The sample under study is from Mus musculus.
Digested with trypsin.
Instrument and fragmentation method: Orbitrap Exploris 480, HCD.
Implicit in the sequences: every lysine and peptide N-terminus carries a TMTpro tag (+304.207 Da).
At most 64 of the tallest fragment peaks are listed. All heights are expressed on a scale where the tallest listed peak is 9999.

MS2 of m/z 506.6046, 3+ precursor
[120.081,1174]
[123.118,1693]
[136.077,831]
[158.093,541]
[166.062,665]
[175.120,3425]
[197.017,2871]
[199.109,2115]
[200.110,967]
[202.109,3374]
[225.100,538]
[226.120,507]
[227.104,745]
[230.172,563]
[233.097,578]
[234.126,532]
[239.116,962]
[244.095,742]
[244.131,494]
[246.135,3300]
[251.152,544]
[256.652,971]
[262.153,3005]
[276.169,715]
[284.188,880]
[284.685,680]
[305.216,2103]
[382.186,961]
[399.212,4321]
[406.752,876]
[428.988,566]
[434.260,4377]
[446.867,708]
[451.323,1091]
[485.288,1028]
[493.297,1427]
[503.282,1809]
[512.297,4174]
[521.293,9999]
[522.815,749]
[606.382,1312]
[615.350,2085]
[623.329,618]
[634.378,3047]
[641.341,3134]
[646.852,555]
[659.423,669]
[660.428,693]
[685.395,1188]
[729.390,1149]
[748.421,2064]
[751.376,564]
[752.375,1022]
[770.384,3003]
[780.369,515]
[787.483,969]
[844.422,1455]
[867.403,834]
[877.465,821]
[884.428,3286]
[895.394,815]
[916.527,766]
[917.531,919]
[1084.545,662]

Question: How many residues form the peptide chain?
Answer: The peptide is 10 residues long.

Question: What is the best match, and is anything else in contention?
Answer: ESINEELHSR (0.99)

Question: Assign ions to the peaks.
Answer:
158.093 y1-NH3
175.120 y1
200.110 y3(2+)
225.100 internal-HS
244.095 internal-NE
251.152 internal-LH
256.652 y4(2+)
262.153 y2
305.216 tag ion
382.186 y3-NH3
399.212 y3
434.260 b1
493.297 a2
503.282 b2-H2O
512.297 y4
521.293 b2
606.382 a3
623.329 y5-H2O
634.378 b3
641.341 y5
748.421 b4
752.375 y6-H2O
770.384 y6
867.403 y7-NH3
877.465 b5
884.428 y7
1084.545 y9

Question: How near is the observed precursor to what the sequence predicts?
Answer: The calculated m/z is 506.6008, so the error is +7.5 ppm.

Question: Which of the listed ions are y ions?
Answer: y1, y2, y3, y4, y5, y6, y7 and y9.

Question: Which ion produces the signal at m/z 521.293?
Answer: Assignment for m/z 521.293: b2, i.e. the first 2 residues (ES), charge 1+.